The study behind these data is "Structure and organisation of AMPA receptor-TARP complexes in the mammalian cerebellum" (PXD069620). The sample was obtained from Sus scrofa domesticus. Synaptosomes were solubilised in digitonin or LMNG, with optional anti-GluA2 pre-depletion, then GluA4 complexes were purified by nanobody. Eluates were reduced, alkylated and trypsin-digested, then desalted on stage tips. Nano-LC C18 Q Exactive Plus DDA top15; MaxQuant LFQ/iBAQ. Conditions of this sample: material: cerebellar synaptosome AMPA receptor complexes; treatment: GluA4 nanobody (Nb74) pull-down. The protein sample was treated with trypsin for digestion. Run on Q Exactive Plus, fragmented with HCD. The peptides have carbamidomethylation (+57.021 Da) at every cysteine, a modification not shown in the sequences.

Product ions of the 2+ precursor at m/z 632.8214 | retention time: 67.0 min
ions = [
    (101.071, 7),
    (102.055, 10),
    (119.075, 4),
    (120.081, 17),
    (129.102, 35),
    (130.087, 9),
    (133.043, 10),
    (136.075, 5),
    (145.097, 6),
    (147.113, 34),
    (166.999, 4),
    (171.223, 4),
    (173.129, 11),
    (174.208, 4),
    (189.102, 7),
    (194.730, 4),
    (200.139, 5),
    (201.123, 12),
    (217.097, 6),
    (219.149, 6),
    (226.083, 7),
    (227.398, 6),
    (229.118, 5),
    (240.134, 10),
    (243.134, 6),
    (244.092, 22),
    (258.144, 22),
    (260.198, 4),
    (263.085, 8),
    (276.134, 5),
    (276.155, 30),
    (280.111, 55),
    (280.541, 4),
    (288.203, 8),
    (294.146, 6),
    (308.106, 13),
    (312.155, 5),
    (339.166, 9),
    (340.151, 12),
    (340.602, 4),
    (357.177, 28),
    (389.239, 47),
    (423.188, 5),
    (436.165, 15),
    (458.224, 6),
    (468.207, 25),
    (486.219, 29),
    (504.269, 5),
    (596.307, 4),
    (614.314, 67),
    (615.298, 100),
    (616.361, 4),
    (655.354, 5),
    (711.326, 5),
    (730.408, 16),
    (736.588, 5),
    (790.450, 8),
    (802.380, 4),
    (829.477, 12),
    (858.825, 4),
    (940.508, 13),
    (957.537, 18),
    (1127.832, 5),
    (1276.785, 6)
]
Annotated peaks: 147.113 (y1 +K), 276.155 (y2 +E), 389.239 (y3 +L), 616.361 (y5 +NL), 730.408 (y6 +N), 829.477 (y7 +V), 957.537 (y8 +Q), 308.106 (b2 +CF), 436.165 (b3 +Q), 129.102 (y1-H2O), 130.087 (y1-NH3), 258.144 (y2-H2O), 940.508 (y8-NH3), 133.043 (a1), 280.111 (a2), 101.071 (Imm-Q), 102.055 (Imm-E), 120.081 (Imm-F)
Assignment: CFQVNNLLEK - 99%
Mods: only the fixed ones
Precursor mass error: +0.1 ppm
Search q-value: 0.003
Protein's organism: Sus scrofa
Neutral mass: 1263.628 Da